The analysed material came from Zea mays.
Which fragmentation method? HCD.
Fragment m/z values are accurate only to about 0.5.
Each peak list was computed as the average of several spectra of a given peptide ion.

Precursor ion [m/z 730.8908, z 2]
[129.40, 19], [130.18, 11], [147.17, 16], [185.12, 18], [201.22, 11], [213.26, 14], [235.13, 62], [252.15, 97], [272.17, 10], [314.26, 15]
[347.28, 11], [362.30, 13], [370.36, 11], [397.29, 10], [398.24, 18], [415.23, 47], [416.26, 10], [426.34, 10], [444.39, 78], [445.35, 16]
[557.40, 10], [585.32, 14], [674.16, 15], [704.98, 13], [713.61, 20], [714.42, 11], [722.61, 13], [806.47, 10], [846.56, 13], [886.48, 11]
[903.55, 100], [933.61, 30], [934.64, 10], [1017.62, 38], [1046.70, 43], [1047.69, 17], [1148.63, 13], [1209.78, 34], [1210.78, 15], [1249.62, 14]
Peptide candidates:
- NHYLSSTTLPSIK (0.99)
Modified residues: none
Molecular formula: C65H105N17O21
Calculated mass: 1459.7671 Da
Order taken from the database: S6-T8, S11-I12
What each peak is: 147.17 y1 | 347.28 y3 | 444.39 y4 | 557.40 y5 | 846.56 y8 | 933.61 y9 | 1046.70 y10 | 1209.78 y11 | 674.16 y12 2+ | 252.15 b2 | 415.23 b3 | 1017.62 b9 | 426.34 y4-H2O | 235.13 b2-NH3 | 397.29 b3-H2O | 398.24 b3-NH3 | 886.48 b8-H2O | 416.26 b3 isotope | 445.35 y4 isotope | 934.64 y9 isotope | 1047.69 y10 isotope | 1210.78 y11 isotope